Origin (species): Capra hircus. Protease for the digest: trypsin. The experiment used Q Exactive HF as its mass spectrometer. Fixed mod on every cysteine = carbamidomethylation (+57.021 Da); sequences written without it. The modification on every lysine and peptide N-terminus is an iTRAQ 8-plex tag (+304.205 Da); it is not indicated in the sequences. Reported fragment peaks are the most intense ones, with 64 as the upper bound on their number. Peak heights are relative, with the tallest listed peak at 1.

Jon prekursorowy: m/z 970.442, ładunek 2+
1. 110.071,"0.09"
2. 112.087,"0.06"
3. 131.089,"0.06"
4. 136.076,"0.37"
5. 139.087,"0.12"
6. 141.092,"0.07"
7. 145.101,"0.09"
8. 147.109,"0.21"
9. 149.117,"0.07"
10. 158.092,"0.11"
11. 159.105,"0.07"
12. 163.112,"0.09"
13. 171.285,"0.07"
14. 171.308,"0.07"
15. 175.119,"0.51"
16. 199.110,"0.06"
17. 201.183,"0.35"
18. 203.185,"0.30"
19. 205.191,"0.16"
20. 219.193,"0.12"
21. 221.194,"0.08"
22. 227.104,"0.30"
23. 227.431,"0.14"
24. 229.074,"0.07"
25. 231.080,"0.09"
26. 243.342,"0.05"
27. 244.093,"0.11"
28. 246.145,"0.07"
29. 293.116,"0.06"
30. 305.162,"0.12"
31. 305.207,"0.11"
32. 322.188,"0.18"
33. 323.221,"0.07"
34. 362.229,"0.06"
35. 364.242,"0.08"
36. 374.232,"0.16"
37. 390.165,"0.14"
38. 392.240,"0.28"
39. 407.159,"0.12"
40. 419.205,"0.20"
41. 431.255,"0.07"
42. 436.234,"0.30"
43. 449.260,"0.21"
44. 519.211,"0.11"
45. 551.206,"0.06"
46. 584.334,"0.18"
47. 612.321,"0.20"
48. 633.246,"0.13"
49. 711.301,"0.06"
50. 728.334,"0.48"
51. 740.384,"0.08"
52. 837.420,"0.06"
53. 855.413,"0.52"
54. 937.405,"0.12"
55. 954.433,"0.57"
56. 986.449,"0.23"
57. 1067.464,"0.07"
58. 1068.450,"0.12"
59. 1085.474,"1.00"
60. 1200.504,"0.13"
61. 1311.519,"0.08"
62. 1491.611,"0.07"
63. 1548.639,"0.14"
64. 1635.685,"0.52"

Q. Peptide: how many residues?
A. The peptide is 13 residues long.

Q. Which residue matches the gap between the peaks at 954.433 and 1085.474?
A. Here the gap is 131.041, a match for methionine (M) with its residue mass of 131.040.

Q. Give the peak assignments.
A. 175.119 = y1 +R, 322.188 = y2 +F, 436.234 = y3 +N, 728.334 = y5 +YE, 954.433 = y7 +PE, 1085.474 = y8 +M, 1200.504 = y9 +D, 1491.611 = y11 +YQ, 1548.639 = y12 +G, 392.240 = b1 +S, 449.260 = b2 +G, 612.321 = b3 +Y, 740.384 = b4 +Q, 855.413 = b5 +D, 986.449 = b6 +M, 158.092 = y1-17, 305.162 = y2-17, 419.205 = y3-17, 711.301 = y5-17, 937.405 = y7-17, 1067.464 = y8-18, 1068.450 = y8-17, 1311.519 = y10-17, 431.255 = b2-18, 837.420 = b5-18, 584.334 = a3, 227.104 = internal-PE, 244.093 = internal-QD, 390.165 = internal-PEY, 519.211 = internal-PEYE, 633.246 = internal-PEYEN, 112.087 = immonium R-17, 136.076 = immonium Y

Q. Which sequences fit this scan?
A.
- SGYQDMPEYENFR, very strong

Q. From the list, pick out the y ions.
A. y1, y2, y3, y5, y7, y8, y9, y11 and y12.

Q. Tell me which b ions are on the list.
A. b1, b2, b3, b4, b5 and b6.

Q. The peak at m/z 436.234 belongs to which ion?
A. Assignment for m/z 436.234: y3, i.e. the last 3 residues (NFR), charge 1+.